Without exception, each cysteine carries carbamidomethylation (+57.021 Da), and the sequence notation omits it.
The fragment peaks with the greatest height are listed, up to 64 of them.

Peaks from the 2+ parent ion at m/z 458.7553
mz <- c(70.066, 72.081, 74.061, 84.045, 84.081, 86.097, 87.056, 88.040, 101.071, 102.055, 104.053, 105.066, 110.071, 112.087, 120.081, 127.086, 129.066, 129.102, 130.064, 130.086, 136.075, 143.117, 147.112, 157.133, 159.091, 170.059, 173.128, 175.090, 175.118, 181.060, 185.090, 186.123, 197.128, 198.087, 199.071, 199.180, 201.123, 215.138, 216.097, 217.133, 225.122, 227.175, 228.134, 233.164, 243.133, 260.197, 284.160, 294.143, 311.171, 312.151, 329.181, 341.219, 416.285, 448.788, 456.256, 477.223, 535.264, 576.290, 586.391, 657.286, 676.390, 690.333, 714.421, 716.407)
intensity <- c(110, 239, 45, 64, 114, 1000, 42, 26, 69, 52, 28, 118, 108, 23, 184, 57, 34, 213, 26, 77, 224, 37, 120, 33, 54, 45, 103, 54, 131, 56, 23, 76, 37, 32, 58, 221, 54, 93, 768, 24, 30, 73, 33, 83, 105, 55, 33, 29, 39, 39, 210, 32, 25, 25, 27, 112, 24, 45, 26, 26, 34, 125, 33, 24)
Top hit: ILNVGMNR
How sure: 0.98
Not ruled out: none found
Modifications: none
Formula: C38H69N13O11S
Monoisotopic mass: 915.4960 Da
Explained intensity: 34%
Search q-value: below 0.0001
Organism: Nasonia vitripennis
Peak assignments:
| m/z | ion |
|---|---|
| 86.097 | imm(L/I) |
| 72.081 | imm(V) |
| 199.180 | a2 |
| 175.118 | y1 |
| 690.333 | y6 |
| 477.223 | y4 |
| 227.175 | b2 |
| 576.290 | y5 |
| 87.056 | imm(N) |
| 341.219 | b3 |
| 104.053 | imm(M) |
| 112.087 | imm(R-NH3) |

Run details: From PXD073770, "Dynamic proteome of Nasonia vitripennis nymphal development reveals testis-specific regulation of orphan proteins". The sample was prepared from Nasonia vitripennis. The proteins were cleaved with trypsin. Instrument for these spectra: Q Exactive HF.